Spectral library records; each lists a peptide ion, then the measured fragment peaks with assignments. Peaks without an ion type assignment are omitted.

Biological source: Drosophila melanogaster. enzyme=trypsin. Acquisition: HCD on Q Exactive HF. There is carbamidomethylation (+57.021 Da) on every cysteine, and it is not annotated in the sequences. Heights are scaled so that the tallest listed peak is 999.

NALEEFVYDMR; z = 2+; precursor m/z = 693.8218
1201.560  381 y9
1088.468  764 y8
959.433  500 y7
830.388  531 y6
683.318  236 y5
584.251  236 y4
306.159  999 y2
299.172  487 b3
282.145  84 b3-NH3
281.160  96 b3-H2O
259.092  75 int EE
243.134  304 int LE
215.139  675 int LE-CO
186.087  492 b2
185.129  70 int AL
175.119  249 y1
158.093  557 a2
157.134  176 int AL-CO
136.076  482 Y immonium
120.081  779 F immonium
102.055  150 E immonium
Confidence in the match: confident, 99%

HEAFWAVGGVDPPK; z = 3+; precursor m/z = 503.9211
768.422  43 y8
742.333  281 b6
671.287  160 b5
669.357  352 y7
643.294  30 a5
612.334  46 y6
585.277  33 b11++
485.210  141 b4
457.216  39 a4
341.218  999 y3
338.145  109 b3
320.133  33 b3-H2O
267.108  113 b2
244.166  208 y2
159.092  179 W immonium
157.097  112 int VG
147.112  138 y1
130.086  208 y1-NH3
129.102  140 y1-H2O
120.081  134 F immonium
110.072  179 H immonium
Confidence in the match: confident, 99%

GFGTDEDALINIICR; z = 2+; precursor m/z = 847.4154
1489.749  132 y13
1331.662  387 y11
1216.643  216 y10
1087.591  452 y9
972.561  152 y8
901.534  685 y7
788.443  999 y6
675.362  956 y5
448.234  151 y3
335.150  119 y2
205.098  124 b2
177.102  196 a2
175.119  672 y1
120.081  732 F immonium
Confidence in the match: confident, 99%

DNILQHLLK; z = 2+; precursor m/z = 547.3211
864.561  129 y7
834.450  82 b7
751.488  444 y6
638.402  160 y5
621.373  125 y5-NH3
538.810  74 prec-NH3++
510.343  183 y4
492.294  180 int ILQH
379.209  183 int LQH
373.283  72 y3
364.234  41 int HLL
343.160  205 b3
315.166  39 a3
266.126  32 int QH
260.198  112 y2
251.150  126 int HL
230.077  999 b2
228.134  30 int NI
227.177  33 int IL
213.051  140 b2-NH3
212.067  117 b2-H2O
202.083  101 a2
200.140  92 int NI-CO
199.181  41 int IL-CO
147.113  299 y1
130.087  160 y1-NH3
129.103  172 y1-H2O
110.072  131 H immonium
101.072  41 Q immonium
88.040  181 a1
86.097  941 L/I immonium
84.082  167 K-NH3 immonium
84.045  77 Q-NH3 immonium
Confidence in the match: confident, 99%

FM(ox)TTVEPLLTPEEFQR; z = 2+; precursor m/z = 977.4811
1659.827  65 y14
1457.745  141 y12
1358.699  388 y11
1340.676  50 y11-H2O
1229.653  999 y10
1019.523  53 y8
968.972  43 prec-NH3++
906.430  227 y7
805.395  329 y6
578.265  45 b5-H2O
479.194  68 b4-H2O
378.150  43 b3-H2O
295.110  184 b2
175.119  151 y1
Confidence in the match: confident, 99%

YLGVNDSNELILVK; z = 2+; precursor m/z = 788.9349
1300.708  351 y12
1144.621  472 y10
1127.582  31 y10-NH3
1030.580  191 y9
915.553  171 y8
828.510  38 y7
645.288  22 b6-NH3
585.433  97 y5
472.348  118 y4
433.240  23 b4
359.265  242 y3
334.176  464 b3
277.154  419 b2
270.180  22 int LGV
249.160  999 a2
246.181  116 y2
243.134  48 int EL
215.139  38 int EL-CO
157.097  25 int GV
147.112  229 y1
136.076  892 Y immonium
130.086  92 y1-NH3
129.102  325 y1-H2O
Confidence in the match: confident, 99%